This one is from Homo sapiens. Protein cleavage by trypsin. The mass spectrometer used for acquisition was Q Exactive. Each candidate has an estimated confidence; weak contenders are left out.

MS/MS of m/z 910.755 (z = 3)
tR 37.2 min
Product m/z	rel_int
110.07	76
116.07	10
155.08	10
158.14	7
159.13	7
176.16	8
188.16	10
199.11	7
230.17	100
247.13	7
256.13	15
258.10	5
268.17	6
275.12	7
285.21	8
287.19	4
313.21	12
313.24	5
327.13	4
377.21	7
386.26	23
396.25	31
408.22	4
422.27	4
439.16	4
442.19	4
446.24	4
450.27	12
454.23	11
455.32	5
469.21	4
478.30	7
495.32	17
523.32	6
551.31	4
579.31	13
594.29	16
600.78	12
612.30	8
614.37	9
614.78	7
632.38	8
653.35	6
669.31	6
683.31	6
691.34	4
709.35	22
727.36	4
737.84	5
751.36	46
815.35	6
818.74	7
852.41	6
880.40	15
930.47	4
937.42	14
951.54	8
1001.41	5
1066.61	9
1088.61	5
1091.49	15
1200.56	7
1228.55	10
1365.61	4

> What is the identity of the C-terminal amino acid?
Residue: proline (P).

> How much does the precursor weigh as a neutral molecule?
2729.243 Da, where the mass equals 3 times (m/z − 1.00728).

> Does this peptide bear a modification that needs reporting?
Yes, list a TMT 6/10/11-plex tag on the N-terminus, oxidation on M1, a TMT 6/10/11-plex tag on K13 and phosphorylation on T20.

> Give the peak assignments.
* 116.07 = y1 +P
* 377.21 = b1 +[TMT6plex]-M[Oxidation]
* 815.35 = b5
* 1001.41 = b7 +EG
* 199.11 = y2-H3PO4
* 256.13 = y3-H3PO4
* 442.19 = y5-H3PO4
* 612.30 = y7-H3PO4
* 709.35 = y8-H3PO4
* 1066.61 = y9-H3PO4
* 450.27 = b2-CH4SO
* 579.31 = b3-CH4SO
* 751.36 = b5-CH4SO
* 880.40 = b6-CH4SO
* 937.42 = b7-CH4SO
* 1091.49 = b9-CH4SO
* 1228.55 = b10-CH4SO
* 1365.61 = b11-CH4SO
* 268.17 = PGL internal
* 439.16 = HEGD internal
* 454.23 = PGLGE internal
* 632.38 = HHK[TMT6plex] internal
* 110.07 = H immonium
* 230.17 = tag ion

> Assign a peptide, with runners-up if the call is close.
{"[TMT6plex]-M[Oxidation]HEGDEGPGHHHK[TMT6plex]PGLGEGT[Phospho]P": 0.99}

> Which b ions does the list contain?
b1, b5 and b7.

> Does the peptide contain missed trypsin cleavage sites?
No.

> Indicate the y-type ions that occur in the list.
y1.

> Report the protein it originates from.
Protein S100-A9 (S100A9, P06702), residues 94 to 114.